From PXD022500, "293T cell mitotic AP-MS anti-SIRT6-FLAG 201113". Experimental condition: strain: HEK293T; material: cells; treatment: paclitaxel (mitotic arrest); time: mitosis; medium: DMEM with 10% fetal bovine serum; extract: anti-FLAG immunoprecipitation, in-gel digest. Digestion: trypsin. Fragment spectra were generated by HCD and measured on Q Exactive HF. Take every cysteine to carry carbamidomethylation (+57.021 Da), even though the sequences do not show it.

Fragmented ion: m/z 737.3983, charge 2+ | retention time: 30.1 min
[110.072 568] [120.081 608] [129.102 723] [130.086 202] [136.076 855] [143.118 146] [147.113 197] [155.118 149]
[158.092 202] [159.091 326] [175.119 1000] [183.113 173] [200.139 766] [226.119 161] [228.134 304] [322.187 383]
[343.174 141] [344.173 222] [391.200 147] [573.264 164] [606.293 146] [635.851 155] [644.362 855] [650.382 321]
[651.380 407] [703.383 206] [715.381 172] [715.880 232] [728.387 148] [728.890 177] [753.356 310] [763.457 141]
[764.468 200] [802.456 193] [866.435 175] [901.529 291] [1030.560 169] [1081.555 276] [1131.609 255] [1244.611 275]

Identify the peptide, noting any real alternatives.
#1 ADRTEVVQTLWR (99%)

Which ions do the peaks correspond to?
158.092: y1-NH3
159.091: W immonium
175.119: y1
343.174: b3
344.173: y2-NH3
573.264: b5
635.851: y10-NH3++
644.362: y10++
703.383: y5
728.387: parent-H2O++
728.890: parent-NH3++
802.456: y6
901.529: y7
1030.560: y8
1131.609: y9

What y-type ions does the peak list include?
y1, y5, y6, y7, y8, y9 and y10.